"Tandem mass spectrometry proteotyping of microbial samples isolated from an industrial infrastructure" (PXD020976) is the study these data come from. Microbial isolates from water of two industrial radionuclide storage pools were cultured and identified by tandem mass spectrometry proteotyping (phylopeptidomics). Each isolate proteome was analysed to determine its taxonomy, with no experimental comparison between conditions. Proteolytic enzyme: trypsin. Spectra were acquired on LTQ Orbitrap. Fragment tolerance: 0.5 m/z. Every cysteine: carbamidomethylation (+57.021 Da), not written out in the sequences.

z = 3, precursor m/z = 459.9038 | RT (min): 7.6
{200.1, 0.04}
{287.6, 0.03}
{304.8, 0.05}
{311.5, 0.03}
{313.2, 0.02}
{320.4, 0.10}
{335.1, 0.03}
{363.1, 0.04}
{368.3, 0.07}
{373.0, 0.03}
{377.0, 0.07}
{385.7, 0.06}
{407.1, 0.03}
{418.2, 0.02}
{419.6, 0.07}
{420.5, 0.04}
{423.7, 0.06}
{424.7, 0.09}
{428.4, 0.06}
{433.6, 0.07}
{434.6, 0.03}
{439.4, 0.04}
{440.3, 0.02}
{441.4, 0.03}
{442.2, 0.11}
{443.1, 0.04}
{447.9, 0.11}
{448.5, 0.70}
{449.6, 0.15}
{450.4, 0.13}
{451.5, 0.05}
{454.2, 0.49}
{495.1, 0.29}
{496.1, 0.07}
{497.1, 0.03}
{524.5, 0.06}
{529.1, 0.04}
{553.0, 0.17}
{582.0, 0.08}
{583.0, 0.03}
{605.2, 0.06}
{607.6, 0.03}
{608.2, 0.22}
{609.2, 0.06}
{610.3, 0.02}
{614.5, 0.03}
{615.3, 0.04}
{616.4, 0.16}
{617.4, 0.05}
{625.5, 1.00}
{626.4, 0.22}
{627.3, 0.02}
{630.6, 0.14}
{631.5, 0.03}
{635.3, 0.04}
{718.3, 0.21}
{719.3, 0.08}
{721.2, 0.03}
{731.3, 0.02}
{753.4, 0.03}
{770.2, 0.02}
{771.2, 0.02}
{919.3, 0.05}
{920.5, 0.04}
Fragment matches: y2 at 335.1 | y3 at 495.1 | y4 at 608.2 | y7 at 919.3 | y9^2 at 582.0 | y10^2 at 625.5 | y10-18^2 at 616.4 | b3-18 at 313.2 | b6-18^2 at 320.4 | b8^2 or b4-17 at 442.2 | p-18^3 at 454.2 | y3 iso1 at 496.1 | y4 iso1 at 609.2
Suggested sequence: KSDKPTLICCR
How sure: 0.99
Other candidates: none
PTMs: only the fixed ones | Formula: C56H100N18O18S2 | Theoretical neutral mass: 1376.6904 Da | Explained intensity: 42% | Backbone bonds with an ion: 6 of 10 | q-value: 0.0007 | Protein: Transketolase (tkt, A0A2N4TPI9) | Position in protein: 243-253 | Residues whose order the peaks leave open: D3-K4, P5-L7, C10-R11